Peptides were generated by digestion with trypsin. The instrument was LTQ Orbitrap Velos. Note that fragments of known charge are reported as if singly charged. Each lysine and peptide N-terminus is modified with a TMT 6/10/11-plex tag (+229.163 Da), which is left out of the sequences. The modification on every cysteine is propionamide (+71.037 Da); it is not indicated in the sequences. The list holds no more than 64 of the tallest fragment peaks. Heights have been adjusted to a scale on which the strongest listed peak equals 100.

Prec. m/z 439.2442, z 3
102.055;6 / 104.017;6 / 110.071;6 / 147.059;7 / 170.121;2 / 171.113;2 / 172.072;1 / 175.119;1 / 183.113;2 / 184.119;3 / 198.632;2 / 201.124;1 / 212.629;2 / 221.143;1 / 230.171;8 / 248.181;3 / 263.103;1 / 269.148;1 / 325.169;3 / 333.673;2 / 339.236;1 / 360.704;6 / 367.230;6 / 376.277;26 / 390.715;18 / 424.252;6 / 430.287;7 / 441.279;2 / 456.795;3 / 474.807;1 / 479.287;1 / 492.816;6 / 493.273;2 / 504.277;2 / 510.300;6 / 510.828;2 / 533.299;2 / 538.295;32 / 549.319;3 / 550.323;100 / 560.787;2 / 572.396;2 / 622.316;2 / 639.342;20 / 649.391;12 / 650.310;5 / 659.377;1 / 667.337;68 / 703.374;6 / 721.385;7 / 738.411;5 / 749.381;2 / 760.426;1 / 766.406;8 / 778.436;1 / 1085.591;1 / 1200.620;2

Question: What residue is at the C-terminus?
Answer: K = lysine.

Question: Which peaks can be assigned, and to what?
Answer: 376.277 [y1 +K]; 550.323 [y2 +C]; 649.391 [y3 +V]; 778.436 [y4 +E]; 367.230 [b1 +H]; 184.119 [b1^2]; 424.252 [b2 +G]; 212.629 [b2^2]; 538.295 [b3 +N]; 667.337 [b4 +E]; 766.406 [b5 +V]; 533.299 [y2-NH3]; 760.426 [y4-H2O]; 650.310 [b4-NH3]; 325.169 [b4-H2O^2]; 749.381 [b5-NH3]; 339.236 [a1]; 510.300 [a3]; 639.342 [a4]; 738.411 [a5]; 172.072 [internal GN]; 102.055 [immonium E]; 110.071 [immonium H]; 230.171 [intact tag]

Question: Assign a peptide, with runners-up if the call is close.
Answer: HGNEVCK (confidence 99%)

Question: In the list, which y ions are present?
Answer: y1, y2, y3 and y4.

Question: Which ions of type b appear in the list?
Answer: b1, b2, b3, b4 and b5.